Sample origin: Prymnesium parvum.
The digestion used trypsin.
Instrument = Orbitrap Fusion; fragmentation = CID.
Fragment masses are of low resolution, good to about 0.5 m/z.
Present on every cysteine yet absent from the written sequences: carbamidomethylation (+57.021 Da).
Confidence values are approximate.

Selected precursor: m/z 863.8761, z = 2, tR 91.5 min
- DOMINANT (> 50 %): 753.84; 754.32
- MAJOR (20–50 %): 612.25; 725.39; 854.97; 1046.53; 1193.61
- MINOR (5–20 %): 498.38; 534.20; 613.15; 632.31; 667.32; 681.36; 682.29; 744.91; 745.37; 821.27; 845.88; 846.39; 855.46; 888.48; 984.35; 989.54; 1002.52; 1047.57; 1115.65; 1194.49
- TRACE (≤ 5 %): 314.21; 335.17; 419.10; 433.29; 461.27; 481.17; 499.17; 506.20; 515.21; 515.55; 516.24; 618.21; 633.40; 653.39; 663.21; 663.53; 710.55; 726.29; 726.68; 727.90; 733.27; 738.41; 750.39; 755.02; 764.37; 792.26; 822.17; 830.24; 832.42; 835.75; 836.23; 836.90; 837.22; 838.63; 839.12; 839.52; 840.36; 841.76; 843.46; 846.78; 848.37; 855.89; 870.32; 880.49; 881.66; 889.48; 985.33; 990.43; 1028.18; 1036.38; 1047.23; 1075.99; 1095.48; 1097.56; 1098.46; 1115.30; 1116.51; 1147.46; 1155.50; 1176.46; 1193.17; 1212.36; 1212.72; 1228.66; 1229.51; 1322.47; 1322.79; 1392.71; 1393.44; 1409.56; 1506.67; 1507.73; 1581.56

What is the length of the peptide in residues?
14 residues long.

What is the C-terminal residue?
R, that is, arginine.

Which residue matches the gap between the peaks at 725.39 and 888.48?
Between the peaks lies a gap of 163.09, matching tyrosine (Y), for which the residue mass is 163.06.

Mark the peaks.
  335.17 y2
  498.38 y3
  612.25 y4
  725.39 y5
  888.48 y6
  989.54 y7
  1046.53 y8
  1193.61 y9
  1322.79 y10
  1506.67 y12
  753.84 y12(2+)
  534.20 b5
  681.36 b6
  738.41 b7
  839.52 b8
  1002.52 b9
  1115.65 b10
  1392.71 b12
  744.91 y12-H2O(2+)
  516.24 b5-H2O
  1097.56 b10-H2O
  506.20 a5
  653.39 a6
  854.97 precursor-H2O(2+)
  613.15 y4+i
  682.29 b6+i
  726.29 y5+i
  889.48 y6+i
  990.43 y7+i
  1098.46 b10-H2O+i
  1116.51 b10+i
  1194.49 y9+i
  1507.73 y12+i

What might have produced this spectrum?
{"GYPSEFGTYLNYCR": "99%"}

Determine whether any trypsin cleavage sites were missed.
No, none.

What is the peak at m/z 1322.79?
mz=1322.79; ion=y10; description=the last 10 residues (EFGTYLNYCR), charge 1+